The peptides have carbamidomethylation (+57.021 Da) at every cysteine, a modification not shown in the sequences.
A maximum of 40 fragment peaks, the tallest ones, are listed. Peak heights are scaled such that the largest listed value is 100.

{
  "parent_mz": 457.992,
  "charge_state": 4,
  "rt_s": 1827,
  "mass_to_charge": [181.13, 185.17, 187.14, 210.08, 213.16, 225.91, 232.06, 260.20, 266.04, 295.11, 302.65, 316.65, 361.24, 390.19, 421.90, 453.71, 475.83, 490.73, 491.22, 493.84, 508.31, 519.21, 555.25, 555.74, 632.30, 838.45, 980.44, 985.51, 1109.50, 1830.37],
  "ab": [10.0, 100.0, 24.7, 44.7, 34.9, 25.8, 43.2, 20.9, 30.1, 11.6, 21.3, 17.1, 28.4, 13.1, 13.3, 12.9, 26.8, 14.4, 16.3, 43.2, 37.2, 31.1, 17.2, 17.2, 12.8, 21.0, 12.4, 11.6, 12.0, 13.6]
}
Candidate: LVPM[Oxidation]HHIFGSGEFTIK
Assignment confidence: 90%
Mods: oxidation on M4
Molecular formula: C85H129N21O22S
Calculated mass: 1827.9342 Da
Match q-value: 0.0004
Observed mass: 1827.939 Da
What each peak is: 260.20 is y2 +IK, 361.24 is y3 +T, 181.13 is y3^2, 508.31 is y4 +F, 985.51 is y9, 213.16 is b2 +LV, 185.17 is a2, 519.21 is PM[Oxidation]HH internal, 632.30 is PM[Oxidation]HHI internal

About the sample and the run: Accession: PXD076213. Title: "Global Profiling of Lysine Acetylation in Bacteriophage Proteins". The study profiles lysine acetylation across the proteome of the Acinetobacter baumannii phage vB_AbaM_DLP3. It compares purified phage particles with phage-infected host cells sampled 15 minutes after infection, and tests several protein solubilisation methods (urea, RapiGest, deoxycholate) to improve coverage. The peptides come from proteins digested with trypsin. For these measurements the instrument was Q Exactive HF and fragmentation was done by HCD.